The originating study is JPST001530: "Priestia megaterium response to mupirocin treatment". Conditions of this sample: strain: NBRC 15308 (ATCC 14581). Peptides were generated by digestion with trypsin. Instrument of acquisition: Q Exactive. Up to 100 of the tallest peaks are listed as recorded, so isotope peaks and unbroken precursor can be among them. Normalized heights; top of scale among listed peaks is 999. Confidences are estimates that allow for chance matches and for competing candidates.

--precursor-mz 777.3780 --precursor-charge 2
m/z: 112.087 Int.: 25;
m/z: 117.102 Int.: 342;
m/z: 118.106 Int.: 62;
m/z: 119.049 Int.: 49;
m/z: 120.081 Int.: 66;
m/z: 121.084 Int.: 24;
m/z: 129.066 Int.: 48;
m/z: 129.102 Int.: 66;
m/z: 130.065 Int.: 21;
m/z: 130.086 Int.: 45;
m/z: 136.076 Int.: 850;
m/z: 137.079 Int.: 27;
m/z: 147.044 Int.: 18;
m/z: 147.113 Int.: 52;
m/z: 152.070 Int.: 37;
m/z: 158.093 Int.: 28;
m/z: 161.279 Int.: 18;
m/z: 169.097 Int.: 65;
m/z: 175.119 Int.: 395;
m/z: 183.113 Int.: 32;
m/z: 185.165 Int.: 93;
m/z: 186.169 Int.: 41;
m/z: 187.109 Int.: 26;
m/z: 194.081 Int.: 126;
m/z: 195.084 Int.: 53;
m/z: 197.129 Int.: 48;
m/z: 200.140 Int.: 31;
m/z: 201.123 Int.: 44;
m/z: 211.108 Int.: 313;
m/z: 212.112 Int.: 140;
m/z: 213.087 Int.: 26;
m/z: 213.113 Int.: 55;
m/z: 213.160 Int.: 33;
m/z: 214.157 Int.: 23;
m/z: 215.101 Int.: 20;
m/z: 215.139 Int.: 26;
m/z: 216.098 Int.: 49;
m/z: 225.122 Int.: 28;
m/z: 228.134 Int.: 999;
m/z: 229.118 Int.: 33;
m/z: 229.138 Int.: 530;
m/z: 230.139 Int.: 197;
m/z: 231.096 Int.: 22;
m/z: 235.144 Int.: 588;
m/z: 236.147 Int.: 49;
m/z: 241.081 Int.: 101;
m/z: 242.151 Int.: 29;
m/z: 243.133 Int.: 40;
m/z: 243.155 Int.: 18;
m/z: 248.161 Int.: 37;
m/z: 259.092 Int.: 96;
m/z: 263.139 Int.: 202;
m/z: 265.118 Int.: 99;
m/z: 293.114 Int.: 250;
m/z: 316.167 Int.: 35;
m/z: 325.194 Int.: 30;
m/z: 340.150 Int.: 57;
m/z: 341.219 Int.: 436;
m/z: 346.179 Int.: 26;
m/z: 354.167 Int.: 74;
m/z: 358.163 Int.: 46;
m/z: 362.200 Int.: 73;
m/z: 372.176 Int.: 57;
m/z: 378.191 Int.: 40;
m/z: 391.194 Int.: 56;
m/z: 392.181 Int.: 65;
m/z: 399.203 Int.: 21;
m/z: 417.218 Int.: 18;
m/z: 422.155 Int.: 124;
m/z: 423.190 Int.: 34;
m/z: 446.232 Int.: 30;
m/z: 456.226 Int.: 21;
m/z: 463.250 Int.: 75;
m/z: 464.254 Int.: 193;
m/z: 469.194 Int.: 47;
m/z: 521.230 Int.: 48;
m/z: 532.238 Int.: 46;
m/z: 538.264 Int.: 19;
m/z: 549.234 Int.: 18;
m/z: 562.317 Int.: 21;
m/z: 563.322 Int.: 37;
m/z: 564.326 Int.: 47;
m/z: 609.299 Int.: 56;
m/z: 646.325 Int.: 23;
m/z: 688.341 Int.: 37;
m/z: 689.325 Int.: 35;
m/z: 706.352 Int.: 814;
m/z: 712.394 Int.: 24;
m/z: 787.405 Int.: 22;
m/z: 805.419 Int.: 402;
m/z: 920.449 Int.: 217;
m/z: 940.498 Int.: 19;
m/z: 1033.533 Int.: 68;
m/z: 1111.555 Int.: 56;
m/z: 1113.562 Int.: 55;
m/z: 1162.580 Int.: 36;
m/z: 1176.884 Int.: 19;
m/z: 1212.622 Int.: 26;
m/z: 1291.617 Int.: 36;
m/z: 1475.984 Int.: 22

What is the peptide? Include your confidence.
VYEELDVPAFTDR, 99%

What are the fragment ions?
imm Y 136.076; y6 706.352; a2 235.144; y7 805.419; y1 175.119; internal-YE 293.114; y8 920.449; b2 263.139; internal-YEE 422.155; internal-EE-H2O 241.081; internal-YE-CO 265.118; internal-EE 259.092; internal-EEL-H2O 354.167; y9 1033.533; imm F 120.081; internal-PA 169.097; b3 392.181; internal-EEL 372.176; internal-ELD-H2O 340.150; y3 391.194; y5 609.299; a2 isotope 236.147; internal-VP 197.129; internal-PAFTD 532.238; internal-ELD 358.163; internal-LD-CO 201.123; internal-EL 243.133; y6-H2O 688.341; y11 1291.617; y10 1162.580; internal-PAF 316.167; y6-NH3 689.325; internal-LD 229.118; internal-EL-H2O 225.122; y1-NH3 158.093; imm Y isotope 137.079; internal-DV-CO 187.109; internal-EL-CO 215.139; imm R-NH3 112.087; internal-EE-CO 231.096; y7-H2O 787.405; internal-DV 215.101; y4 538.264

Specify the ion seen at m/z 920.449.
The annotation at m/z 920.449 is y8, which stands for the last 8 residues (DVPAFTDR), charge 1+.

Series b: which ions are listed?
b2 and b3.